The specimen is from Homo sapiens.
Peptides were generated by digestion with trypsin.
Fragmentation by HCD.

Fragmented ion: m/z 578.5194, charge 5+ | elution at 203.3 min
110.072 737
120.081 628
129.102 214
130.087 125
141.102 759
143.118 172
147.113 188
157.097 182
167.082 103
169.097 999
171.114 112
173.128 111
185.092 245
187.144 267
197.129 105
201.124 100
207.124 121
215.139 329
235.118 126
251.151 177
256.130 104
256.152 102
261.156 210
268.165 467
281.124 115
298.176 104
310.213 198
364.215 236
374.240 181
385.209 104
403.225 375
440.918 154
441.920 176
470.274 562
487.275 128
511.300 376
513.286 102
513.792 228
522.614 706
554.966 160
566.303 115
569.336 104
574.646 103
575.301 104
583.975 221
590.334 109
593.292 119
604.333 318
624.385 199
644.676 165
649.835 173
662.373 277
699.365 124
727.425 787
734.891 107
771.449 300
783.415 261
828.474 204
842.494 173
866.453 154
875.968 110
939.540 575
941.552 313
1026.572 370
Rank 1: PAVLGTPHSLPHLMNPSISPAFLHLNK (confident)
Modifications: none
Calculated mass: 2887.5531 Da
Matched intensity: 75%
Backbone bonds with an ion: 17 of 26
Observed mass: 2887.561 Da
Stretches of unproven order: P1-A2, L4-L10, P11-H12, M14-N15
Interpreted peaks:
110.072 737 immonium H
120.081 628 immonium F
129.102 214 y1-H2O
130.087 125 y1-NH3
141.102 759 a2
143.118 172 AV-CO internal
147.113 188 y1
157.097 182 PS-CO internal
167.082 103 PS-H2O internal
169.097 999 b2
171.114 112 AV internal
173.128 111 SL-CO internal
185.092 245 PS internal
187.144 267 ?
197.129 105 ?
201.124 100 SL internal
207.124 121 PH-CO internal
215.139 329 ?
235.118 126 PH internal
251.151 177 HL internal
256.130 104 GTP internal
256.152 102 y4^2
261.156 210 y2
268.165 467 b3
281.124 115 ?
298.176 104 SLP internal
310.213 198 ?
364.215 236 ?
374.240 181 y3
385.209 104 PSIS internal
403.225 375 b12^3
440.918 154 b13^3
441.920 176 y12^3
470.274 562 y8^2
487.275 128 b10^2
511.300 376 y4
513.286 102 ?
513.792 228 y9^2
522.614 706 b15^3
554.966 160 b16^3
566.303 115 ?
569.336 104 ?
574.646 103 ?
575.301 104 ?
583.975 221 b17^3
590.334 109 ?
593.292 119 ?
604.333 318 b12^2
624.385 199 y5
644.676 165 ?
649.835 173 ?
662.373 277 y12^2
699.365 124 ?
727.425 787 ?
734.891 107 ?
771.449 300 y6
783.415 261 b15^2
828.474 204 ?
842.494 173 y7
866.453 154 b17-H2O^2
875.968 110 ?
939.540 575 y8
941.552 313 ?
1026.572 370 y9